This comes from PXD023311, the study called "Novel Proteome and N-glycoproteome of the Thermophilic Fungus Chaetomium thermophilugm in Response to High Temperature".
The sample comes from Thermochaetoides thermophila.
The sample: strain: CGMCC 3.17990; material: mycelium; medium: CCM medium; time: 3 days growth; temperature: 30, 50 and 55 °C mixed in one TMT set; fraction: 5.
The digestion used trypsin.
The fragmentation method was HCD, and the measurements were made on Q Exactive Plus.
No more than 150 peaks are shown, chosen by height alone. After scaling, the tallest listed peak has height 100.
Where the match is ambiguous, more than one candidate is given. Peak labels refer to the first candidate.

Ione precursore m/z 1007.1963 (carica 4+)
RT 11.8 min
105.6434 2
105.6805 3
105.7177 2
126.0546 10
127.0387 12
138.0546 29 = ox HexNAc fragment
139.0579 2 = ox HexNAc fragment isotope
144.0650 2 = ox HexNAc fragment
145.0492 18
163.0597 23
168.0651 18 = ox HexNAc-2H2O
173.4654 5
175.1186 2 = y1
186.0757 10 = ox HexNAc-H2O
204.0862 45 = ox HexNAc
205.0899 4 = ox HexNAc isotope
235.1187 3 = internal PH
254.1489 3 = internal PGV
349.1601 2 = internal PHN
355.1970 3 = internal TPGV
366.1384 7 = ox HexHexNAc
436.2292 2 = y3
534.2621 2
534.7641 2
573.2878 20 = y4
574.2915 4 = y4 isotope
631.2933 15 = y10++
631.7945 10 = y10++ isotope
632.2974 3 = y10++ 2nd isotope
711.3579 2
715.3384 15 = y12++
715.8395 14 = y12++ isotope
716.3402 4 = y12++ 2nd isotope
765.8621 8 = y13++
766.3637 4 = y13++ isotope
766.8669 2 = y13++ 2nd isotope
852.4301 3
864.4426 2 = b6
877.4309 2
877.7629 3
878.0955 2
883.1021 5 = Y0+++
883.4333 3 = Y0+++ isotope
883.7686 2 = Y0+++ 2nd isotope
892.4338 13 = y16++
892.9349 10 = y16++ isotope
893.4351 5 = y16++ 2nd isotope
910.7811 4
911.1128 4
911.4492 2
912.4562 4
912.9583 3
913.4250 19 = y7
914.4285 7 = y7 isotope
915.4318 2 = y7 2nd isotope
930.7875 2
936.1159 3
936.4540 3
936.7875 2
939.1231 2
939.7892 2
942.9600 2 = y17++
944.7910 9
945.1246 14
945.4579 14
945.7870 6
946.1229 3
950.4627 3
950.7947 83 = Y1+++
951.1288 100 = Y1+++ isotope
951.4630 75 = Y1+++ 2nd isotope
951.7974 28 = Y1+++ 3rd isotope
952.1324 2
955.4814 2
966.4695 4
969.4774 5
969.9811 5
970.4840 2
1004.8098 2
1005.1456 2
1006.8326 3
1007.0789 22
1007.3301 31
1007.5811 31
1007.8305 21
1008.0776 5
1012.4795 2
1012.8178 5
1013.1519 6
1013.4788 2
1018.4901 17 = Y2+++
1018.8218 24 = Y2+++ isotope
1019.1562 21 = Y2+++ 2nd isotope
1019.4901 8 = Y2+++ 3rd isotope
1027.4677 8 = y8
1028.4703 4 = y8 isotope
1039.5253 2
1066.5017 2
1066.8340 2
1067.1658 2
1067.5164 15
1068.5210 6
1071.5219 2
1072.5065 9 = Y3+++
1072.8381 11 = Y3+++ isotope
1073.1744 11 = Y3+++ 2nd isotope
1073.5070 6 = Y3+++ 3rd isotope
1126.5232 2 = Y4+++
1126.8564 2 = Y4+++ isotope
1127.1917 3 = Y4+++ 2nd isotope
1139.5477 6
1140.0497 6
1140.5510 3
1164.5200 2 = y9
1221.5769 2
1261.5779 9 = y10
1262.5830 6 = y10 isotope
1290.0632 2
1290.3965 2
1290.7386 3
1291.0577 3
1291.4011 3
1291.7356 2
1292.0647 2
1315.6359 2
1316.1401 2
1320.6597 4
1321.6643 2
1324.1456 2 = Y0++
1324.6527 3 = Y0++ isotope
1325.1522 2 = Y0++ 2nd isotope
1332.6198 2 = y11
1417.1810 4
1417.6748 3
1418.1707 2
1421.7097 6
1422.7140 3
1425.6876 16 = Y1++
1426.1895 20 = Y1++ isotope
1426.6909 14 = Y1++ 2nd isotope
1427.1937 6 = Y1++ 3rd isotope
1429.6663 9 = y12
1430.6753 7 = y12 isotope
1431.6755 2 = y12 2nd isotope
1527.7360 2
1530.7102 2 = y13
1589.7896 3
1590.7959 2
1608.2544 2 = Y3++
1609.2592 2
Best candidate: [TMT6plex]-GN[Glycan:HexNAc2Hex6]FTNTPGVTPAPHNPQDHFNR
Certainty: fairly high, 90%
Other possibilities: n/a
Modified residues: a TMT 6/10/11-plex tag on the N-terminus and an N-glycan of composition HexNAc2Hex6 on N2
Calculated mass: 4024.7647 Da
Precursor mass error: -2.1 ppm
Matched intensity: 66%
Backbone bonds with an ion: 12 of 21
Source protein: Uncharacterized protein (CTHT_0064040, G0SEK2)
Species: Chaetomium thermophilum